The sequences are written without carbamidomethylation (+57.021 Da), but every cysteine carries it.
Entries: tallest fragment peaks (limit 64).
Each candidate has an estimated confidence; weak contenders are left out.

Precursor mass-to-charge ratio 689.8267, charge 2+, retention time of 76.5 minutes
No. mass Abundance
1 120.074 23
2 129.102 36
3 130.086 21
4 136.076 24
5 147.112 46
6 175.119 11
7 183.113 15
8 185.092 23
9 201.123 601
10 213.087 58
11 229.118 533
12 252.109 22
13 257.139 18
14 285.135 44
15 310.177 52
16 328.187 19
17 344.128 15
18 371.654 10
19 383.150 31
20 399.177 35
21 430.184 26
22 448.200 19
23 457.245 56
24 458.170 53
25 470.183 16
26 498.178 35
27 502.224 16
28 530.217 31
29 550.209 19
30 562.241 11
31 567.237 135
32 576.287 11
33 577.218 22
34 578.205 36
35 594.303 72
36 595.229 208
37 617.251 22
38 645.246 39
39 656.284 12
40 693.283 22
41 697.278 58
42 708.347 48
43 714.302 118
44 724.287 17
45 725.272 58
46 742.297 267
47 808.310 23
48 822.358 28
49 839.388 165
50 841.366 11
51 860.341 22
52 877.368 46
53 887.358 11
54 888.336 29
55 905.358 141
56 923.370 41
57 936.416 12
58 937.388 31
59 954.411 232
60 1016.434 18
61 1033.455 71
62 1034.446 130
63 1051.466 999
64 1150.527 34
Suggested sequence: DLVPDMNHFYK - high, 99%
Modifications: none; Elemental formula: C63H91N15O18S; Bond coverage: 9 of 10; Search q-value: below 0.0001; Observed mass: 1377.639 Da; Residues whose order the peaks leave open: D1-L2
Ions assigned: y1-H2O 129.102; y1-NH3 130.086; immonium Y 136.076; y1 147.112; internal PD-CO 185.092; a2 201.123; internal PD 213.087; b2 229.118; internal NH 252.109; internal HF-CO 257.139; internal HF 285.135; y2 310.177; b3 328.187; internal PDM 344.128; internal MNH 383.150; internal NHF 399.177; internal HFY 448.200; y3 457.245; internal PDMN 458.170; internal DMNH 498.178; internal MNHF 530.217; internal NHFY 562.241; y4 594.303; internal PDMNH 595.229; y5 708.347; internal PDMNHF 742.297; y6-NH3 822.358; y6 839.388; y7-NH3 937.388; y7 954.411; y8-H2O 1033.455; y8-NH3 1034.446; y8 1051.466; y9 1150.527

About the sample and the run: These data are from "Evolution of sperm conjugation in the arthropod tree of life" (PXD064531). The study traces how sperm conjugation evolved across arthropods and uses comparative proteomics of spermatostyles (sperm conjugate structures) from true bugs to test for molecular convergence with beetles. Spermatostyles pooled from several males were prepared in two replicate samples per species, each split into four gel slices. Digest: trypsin. Data acquired on Orbitrap Fusion Lumos.